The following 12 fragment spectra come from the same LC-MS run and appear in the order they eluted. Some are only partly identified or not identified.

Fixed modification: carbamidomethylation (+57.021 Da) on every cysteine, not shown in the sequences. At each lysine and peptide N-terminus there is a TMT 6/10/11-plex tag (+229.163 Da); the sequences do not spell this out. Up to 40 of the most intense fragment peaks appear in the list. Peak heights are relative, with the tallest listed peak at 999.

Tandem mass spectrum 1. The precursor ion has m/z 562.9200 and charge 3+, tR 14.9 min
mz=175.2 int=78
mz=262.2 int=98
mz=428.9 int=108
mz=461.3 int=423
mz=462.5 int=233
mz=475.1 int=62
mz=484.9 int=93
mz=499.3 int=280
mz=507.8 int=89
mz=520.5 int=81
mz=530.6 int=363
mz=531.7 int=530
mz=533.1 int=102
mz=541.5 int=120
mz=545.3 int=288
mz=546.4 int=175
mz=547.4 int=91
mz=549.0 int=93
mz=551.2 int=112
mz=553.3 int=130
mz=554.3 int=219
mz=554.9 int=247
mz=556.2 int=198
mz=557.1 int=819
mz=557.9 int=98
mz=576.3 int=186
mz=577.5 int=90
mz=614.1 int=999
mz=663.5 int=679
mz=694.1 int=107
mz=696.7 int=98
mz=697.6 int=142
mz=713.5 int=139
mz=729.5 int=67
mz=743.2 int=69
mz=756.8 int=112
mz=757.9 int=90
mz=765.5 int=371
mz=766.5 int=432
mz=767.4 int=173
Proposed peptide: AAGGGAGSSEDDAQSR plus a sodium ion in place of a proton (+21.982 Da), site not determined
Confidence: very likely, 90%
Alternative assignments: none
Protein match: Golgi phosphoprotein 3 (GOLPH3, Q9H4A6)
Organism: Homo sapiens
Observed mass: 1685.738 Da
Peak identities:
175.2 → y1
262.2 → y2
461.3 → y4
556.2 → b11++
557.1 → precursor-H2O+++
576.3 → y5
614.1 → b12++
694.1 → y15++
713.5 → b14++ or y6
756.8 → b15++

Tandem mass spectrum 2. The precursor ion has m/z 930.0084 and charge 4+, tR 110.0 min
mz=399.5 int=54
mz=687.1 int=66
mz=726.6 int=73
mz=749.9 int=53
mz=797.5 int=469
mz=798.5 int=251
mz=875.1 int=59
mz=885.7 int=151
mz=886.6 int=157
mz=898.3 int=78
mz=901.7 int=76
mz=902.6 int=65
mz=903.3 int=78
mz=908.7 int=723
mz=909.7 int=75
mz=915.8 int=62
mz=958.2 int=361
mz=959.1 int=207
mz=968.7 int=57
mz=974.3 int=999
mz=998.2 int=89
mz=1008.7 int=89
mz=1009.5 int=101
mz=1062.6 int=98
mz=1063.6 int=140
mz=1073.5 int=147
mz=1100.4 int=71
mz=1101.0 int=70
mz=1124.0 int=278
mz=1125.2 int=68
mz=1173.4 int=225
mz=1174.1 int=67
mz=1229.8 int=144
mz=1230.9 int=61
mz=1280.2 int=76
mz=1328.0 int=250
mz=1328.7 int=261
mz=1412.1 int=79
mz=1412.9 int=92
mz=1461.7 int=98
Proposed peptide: TAPVQAPPAPVIVTETPEPAM[Oxidation]TSGVYRPPGARLT
Confidence: very likely, 85%
Alternative assignments: none
Share of listed intensity explained: 55%
Protein match: Protein CDV3 homolog (CDV3, Q9UKY7)
Organism: Homo sapiens
Observed mass: 3716.004 Da
Peak identities:
726.6 → b5
749.9 → y21+++
797.5 → b6
798.5 → b6 isotope
958.2 → y18++
974.3 → y28+++
998.2 → y29+++
1009.5 → y19++
1062.6 → b9
1073.5 → y20++
1124.0 → y21++
1173.4 → y22++
1229.8 → y23++
1328.0 → y25++
1412.1 → y27++

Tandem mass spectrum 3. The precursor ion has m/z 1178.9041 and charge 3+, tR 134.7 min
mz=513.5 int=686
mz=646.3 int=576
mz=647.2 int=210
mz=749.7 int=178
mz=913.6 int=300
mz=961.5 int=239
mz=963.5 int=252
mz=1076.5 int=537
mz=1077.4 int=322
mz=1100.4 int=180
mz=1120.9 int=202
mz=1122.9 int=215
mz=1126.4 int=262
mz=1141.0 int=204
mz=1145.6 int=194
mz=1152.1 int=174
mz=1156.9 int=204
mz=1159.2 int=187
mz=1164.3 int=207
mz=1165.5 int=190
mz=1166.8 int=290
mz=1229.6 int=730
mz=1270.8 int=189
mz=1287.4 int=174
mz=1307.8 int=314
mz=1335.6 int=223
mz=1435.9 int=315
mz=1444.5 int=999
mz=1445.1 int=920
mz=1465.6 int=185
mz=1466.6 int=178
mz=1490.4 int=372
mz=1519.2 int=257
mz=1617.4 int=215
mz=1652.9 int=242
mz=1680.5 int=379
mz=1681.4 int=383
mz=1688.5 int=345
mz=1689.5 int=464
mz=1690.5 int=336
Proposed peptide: ATEDGEEDEEMIESIENLEDLKGHSVR selected as M+2
Confidence: toss-up, 45%
Alternative assignments: ATEDGEEDEEMIESIEN[Deamidated]LEDLKGHSVR selected as M+1 [toss-up, 40%]
A deamidated peptide is hard to tell from a heavier isotope of the unmodified one.
Protein match: DNA replication licensing factor MCM2 (MCM2, P49736)
Organism: Homo sapiens
Observed mass: 3533.690 Da (M+2 peak)
Peak identities (first sequence):
513.5 → y7++
646.3 → b4
647.2 → b4 isotope
913.6 → y14++
961.5 → b7
963.5 → y23+++
1076.5 → b8
1077.4 → b8 isotope
1100.4 → y17++
1229.6 → y19++
1444.5 → y23++
1465.6 → b11
1466.6 → b11 isotope

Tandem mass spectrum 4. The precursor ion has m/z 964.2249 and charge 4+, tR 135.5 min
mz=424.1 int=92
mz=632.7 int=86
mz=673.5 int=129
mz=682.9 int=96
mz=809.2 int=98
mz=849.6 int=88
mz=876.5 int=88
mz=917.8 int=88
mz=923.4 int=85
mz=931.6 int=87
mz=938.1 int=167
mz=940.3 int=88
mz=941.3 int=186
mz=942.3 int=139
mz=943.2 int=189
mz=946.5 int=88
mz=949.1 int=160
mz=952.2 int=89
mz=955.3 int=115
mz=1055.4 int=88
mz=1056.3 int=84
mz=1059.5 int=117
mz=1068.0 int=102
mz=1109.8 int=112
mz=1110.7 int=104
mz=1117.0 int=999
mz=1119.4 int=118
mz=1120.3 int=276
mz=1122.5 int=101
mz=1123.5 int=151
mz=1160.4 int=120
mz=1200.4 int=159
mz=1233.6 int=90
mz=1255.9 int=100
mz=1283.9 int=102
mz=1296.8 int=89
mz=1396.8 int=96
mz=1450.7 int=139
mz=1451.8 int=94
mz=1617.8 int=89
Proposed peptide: EQSELDQDLDDVEEVEEEETGEETKLK selected as M+1
Confidence: likely, 80%
Alternative assignments: none
Observed mass: 3852.870 Da (M+1 peak)
Peak identities:
424.1 → y3++
938.1 → b14++
1059.5 → b7
1119.4 → y15++
1283.9 → y18++

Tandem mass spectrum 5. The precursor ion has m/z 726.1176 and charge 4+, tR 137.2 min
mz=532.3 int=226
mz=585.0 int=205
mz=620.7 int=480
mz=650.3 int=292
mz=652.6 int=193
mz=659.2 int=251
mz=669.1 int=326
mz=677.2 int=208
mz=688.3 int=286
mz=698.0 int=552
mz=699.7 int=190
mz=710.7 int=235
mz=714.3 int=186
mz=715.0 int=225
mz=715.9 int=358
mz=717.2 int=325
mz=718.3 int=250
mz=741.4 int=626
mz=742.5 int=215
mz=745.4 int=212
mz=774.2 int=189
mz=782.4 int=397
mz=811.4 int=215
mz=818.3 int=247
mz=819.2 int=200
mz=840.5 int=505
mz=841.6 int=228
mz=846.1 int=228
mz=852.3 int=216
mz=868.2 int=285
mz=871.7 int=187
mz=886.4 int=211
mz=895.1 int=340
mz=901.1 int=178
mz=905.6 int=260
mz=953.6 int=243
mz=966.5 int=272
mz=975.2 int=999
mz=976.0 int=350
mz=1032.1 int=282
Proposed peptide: VPSIDVLCNEFHTPHDAAFFLSR
Confidence: very likely, 90%
Alternative assignments: none
Share of listed intensity explained: 42%
Protein match: THO complex subunit 2 (THOC2, Q8NI27)
Organism: Homo sapiens
Observed mass: 2900.441 Da
Peak identities:
532.3 → y9++
669.1 → y5
688.3 → y17+++
698.0 → b16+++
741.4 → b5
742.5 → b5 isotope
811.4 → y7
840.5 → b6
841.6 → b6 isotope
871.7 → b13++
895.1 → y15++
953.6 → b7
975.2 → y16++

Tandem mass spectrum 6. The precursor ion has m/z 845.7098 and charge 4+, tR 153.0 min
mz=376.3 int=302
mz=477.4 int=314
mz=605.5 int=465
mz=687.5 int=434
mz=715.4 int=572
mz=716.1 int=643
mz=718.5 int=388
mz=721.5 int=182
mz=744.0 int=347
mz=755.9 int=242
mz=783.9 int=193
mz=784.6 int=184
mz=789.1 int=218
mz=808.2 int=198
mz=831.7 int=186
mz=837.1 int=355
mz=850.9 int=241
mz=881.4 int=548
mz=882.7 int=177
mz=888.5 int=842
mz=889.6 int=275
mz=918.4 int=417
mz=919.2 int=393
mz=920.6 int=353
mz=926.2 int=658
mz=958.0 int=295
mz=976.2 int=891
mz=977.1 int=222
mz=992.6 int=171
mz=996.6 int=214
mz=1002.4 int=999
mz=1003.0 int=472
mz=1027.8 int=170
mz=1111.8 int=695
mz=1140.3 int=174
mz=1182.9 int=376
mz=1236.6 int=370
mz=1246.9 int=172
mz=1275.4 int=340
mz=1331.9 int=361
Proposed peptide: LLGFGSALLDNVDPNPENFVGAGIIQTK with a sodium ion in place of a proton (+21.982 Da); the site is not settled
Confidence: toss-up, 40%
Alternative assignments: none
Observed mass: 3378.810 Da
Peak identities:
376.3 → y1
477.4 → y2
605.5 → y3
718.5 → y4
831.7 → y5
888.5 → y6
976.2 → y16++
1002.4 → b17++
1140.3 → y19++
1182.9 → b20++
1246.9 → b22++
1275.4 → b23++
1331.9 → b24++

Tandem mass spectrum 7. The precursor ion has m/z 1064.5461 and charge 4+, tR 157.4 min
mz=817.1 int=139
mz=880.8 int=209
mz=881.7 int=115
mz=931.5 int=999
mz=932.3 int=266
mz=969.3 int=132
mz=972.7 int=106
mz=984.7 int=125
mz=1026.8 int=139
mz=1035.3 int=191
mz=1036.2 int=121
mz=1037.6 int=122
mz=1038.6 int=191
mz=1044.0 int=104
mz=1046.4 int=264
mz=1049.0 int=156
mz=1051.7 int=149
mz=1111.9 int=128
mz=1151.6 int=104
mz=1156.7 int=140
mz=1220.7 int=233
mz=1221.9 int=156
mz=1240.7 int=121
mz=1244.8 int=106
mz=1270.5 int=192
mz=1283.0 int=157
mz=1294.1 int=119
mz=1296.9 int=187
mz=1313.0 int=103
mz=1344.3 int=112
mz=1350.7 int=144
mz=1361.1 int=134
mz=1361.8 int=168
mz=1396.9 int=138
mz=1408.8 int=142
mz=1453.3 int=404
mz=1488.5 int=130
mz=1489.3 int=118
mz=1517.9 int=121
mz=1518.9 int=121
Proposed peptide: ITAVDKTEDSLEGCLDCLLQALAQNNTETSEK selected as M+1
Confidence: toss-up, 55%
Alternative assignments: ITAVDKTEDSLEGCLDCLLQ[Deamidated]ALAQNNTETSEK [long shot, 10%]
A deamidated peptide is hard to tell from a heavier isotope of the unmodified one.
Observed mass: 4254.155 Da (M+1 peak)
Peak identities (first sequence):
1037.6 → y7
1151.6 → y8
1296.9 → b19++
1350.7 → y10
1361.1 → b20++
1488.5 → b23++

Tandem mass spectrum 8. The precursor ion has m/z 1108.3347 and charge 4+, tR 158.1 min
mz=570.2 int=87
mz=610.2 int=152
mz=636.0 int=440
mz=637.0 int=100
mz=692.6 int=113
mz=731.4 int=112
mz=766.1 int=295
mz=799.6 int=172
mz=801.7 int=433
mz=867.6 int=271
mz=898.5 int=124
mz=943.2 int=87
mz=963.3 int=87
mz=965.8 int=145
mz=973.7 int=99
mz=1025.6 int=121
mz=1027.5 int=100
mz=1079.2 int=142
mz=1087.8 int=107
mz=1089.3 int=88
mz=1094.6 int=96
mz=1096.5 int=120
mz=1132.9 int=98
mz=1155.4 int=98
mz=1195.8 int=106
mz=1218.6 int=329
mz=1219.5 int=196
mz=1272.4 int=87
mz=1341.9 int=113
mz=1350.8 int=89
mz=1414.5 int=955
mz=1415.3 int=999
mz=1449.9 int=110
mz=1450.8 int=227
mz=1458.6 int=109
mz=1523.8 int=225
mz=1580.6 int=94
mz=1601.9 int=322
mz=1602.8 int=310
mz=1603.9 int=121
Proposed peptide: TALQTPALNMLFAPPGALYAEVPVPSSLMPDTDQGFLLGR selected as M+2
Confidence: toss-up, 55%
Alternative assignments: none
Observed mass: 4429.310 Da (M+2 peak)
Peak identities:
636.0 → b10++
692.6 → b11++
801.7 → b13++
867.6 → y16++
965.8 → y18++
1025.6 → b8
1218.6 → y11
1219.5 → y11 isotope
1414.5 → y27++
1449.9 → y28++
1601.9 → b13
1602.8 → b13 isotope

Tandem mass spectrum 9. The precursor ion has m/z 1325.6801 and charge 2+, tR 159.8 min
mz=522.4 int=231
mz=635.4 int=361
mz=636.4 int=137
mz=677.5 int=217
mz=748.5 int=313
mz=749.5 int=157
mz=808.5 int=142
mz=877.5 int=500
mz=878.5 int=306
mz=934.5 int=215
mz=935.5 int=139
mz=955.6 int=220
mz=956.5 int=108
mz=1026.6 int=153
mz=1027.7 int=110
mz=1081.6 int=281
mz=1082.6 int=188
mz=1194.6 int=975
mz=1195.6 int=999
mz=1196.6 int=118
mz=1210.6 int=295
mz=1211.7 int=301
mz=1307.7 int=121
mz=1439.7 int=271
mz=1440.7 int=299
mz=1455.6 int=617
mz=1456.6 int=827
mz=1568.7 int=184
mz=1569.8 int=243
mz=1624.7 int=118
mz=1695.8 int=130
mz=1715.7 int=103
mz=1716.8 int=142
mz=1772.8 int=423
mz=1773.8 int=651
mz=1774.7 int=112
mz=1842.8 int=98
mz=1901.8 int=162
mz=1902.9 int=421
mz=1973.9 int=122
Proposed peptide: EYIIEGFEN[Deamidated]MPAAFMGMLK
Confidence: likely, 80%
Alternative assignments: EYIIEGFENMPAAFMGMLK selected as M+1 [long shot, 10%]
A deamidated peptide is hard to tell from a heavier isotope of the unmodified one.
Protein match: Prostaglandin reductase 1 (PTGR1, Q14914)
Organism: Homo sapiens
Observed mass: 2649.346 Da
Peak identities (first sequence):
522.4 → b2
635.4 → b3
636.4 → b3 isotope
677.5 → y4
748.5 → b4
749.5 → b4 isotope
808.5 → y5
877.5 → b5
878.5 → b5 isotope
934.5 → b6
935.5 → b6 isotope
955.6 → y6
956.5 → y6 isotope
1026.6 → y7
1027.7 → y7 isotope
1081.6 → b7
1082.6 → b7 isotope
1194.6 → y9
1210.6 → b8
1307.7 → b9-H2O
1439.7 → b10-NH3
1440.7 → y11
1456.6 → b10
1569.8 → y12
1624.7 → b12
1695.8 → b13
1716.8 → y13
1773.8 → y14
1774.7 → y14 isotope
1842.8 → b14
1902.9 → y15
1973.9 → b15

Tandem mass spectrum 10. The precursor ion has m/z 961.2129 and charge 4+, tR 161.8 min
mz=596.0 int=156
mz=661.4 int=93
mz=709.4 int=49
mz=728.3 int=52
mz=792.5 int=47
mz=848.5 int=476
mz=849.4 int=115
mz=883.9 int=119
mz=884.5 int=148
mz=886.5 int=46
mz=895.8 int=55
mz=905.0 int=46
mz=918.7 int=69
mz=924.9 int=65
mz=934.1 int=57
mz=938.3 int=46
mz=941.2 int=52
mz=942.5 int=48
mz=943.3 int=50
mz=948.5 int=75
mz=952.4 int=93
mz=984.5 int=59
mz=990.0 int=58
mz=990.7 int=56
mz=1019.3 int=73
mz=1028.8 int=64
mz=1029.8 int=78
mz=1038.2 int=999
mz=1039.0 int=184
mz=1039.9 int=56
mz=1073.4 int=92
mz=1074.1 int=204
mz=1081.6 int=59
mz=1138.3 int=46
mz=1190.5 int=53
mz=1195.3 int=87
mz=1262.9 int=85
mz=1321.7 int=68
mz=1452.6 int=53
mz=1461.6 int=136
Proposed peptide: NPTDAYLDAMMNEAPGPINFTM[Oxidation]FLTMFGEK selected as M+1
Confidence: toss-up, 55%
Alternative assignments: NPTDAYLDAMMNEAPGPIN[Deamidated]FTM[Oxidation]FLTMFGEK [long shot, 15%]; NPTDAYLDAMMNEAPGPIN[Deamidated]FTMFLTM[Oxidation]FGEK [long shot, 10%]
Observed mass: 3840.822 Da (M+1 peak)
Peak identities (first sequence):
596.0 → b9++
661.4 → b10++
709.4 → y4
728.3 → b5
848.5 → b13++
883.9 → b14++
1038.2 → y16++
1073.4 → y17++
1138.3 → y18++
1190.5 → b9
1195.3 → y19++
1321.7 → b10
1452.6 → b11

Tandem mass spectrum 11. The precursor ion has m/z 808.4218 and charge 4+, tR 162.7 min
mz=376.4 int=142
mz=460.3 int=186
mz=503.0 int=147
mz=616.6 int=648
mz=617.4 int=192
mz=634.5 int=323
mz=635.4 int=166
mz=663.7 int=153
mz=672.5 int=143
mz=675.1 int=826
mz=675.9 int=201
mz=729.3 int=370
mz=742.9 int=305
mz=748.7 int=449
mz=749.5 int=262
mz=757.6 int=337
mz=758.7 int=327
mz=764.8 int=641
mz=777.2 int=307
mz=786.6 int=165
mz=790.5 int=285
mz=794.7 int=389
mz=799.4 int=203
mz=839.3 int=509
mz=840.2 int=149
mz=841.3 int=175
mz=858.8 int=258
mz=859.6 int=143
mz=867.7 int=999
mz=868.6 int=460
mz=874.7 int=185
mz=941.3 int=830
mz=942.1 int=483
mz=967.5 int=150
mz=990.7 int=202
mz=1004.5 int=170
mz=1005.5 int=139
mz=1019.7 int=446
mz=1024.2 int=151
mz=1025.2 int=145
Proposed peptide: SVAFPCISTGVFGYPCEAAAEIVLATLR selected as M+2
Confidence: very likely, 90%
Alternative assignments: none
Share of listed intensity explained: 31%
Protein match: ADP-ribose glycohydrolase MACROD1 (MACROD1, Q9BQ69)
Organism: Homo sapiens
Observed mass: 3229.658 Da (M+2 peak)
Peak identities:
460.3 → y4
634.5 → b4
635.4 → b4 isotope
672.5 → y6
757.6 → y14++
839.3 → y15++
867.7 → y16++
941.3 → y17++
967.5 → y9-H2O
990.7 → y18++
1004.5 → b7

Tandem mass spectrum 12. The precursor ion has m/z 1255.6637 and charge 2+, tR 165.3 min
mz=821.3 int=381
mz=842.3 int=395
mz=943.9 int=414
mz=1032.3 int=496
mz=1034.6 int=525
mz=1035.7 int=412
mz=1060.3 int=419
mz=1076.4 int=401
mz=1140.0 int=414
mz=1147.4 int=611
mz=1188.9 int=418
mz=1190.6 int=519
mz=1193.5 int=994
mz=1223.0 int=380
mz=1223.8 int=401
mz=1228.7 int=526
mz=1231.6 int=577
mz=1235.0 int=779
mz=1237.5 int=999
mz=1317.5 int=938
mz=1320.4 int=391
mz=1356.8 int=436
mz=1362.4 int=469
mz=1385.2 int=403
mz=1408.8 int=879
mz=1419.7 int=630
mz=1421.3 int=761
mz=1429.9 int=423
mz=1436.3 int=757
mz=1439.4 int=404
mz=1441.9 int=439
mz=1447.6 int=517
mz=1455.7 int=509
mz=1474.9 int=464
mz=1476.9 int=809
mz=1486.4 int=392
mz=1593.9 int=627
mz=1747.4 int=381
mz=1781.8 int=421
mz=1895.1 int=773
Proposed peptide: GDVDILMEFLLNVTTAPEFR selected as M+1
Confidence: toss-up, 60%
Alternative assignments: none
Observed mass: 2509.313 Da (M+1 peak)
Peak identities:
821.3 → y7
842.3 → b6
1034.6 → y9
1035.7 → y9 isotope
1147.4 → y10
1231.6 → b9-H2O
1362.4 → b10

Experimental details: Organism: Homo sapiens. The protease here was trypsin. Data were collected with CID fragmentation on Orbitrap Fusion Lumos. Low-resolution MS/MS; allow 0.5 m/z on fragment masses.